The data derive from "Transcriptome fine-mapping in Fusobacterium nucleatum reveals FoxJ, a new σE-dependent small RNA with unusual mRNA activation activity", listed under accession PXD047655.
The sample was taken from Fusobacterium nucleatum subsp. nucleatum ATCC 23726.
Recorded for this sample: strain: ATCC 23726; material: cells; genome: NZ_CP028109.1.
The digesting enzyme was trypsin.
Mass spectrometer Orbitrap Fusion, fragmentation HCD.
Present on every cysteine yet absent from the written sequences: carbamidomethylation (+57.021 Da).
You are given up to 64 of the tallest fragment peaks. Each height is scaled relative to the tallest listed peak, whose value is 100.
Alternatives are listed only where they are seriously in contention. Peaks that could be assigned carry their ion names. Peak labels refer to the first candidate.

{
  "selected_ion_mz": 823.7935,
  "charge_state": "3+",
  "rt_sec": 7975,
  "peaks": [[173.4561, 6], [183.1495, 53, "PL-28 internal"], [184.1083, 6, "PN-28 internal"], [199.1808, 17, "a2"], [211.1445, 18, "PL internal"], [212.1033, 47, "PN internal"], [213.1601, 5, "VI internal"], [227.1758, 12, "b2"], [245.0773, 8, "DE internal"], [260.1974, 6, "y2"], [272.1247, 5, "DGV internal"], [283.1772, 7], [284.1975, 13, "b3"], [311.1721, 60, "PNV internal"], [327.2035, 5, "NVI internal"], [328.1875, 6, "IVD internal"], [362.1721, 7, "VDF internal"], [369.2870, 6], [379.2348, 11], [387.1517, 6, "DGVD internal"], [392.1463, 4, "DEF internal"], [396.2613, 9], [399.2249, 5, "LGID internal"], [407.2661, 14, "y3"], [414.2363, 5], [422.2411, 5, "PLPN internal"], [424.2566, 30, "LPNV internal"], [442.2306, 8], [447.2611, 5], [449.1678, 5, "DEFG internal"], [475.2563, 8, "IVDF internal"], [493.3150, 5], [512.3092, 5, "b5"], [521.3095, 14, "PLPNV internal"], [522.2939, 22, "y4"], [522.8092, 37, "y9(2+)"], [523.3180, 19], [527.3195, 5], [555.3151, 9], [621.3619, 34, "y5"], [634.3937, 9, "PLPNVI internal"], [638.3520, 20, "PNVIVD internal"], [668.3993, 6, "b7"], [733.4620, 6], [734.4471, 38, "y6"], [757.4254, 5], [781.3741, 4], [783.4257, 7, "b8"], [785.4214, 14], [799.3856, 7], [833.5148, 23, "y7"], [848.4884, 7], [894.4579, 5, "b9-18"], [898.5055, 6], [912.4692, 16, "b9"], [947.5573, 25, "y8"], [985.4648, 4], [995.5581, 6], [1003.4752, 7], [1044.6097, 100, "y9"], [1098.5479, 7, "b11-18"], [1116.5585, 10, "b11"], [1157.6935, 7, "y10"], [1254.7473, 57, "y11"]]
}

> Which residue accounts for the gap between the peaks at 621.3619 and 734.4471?
Observed difference: 113.0852. Matching residue: leucine or isoleucine (L/I). Residue mass: 113.0841.

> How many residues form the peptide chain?
Residue count: 23.

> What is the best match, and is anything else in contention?
LLGIDGVDEFGVPLPNVIVDFIK (confidence 0.99)

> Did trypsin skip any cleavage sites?
No, none.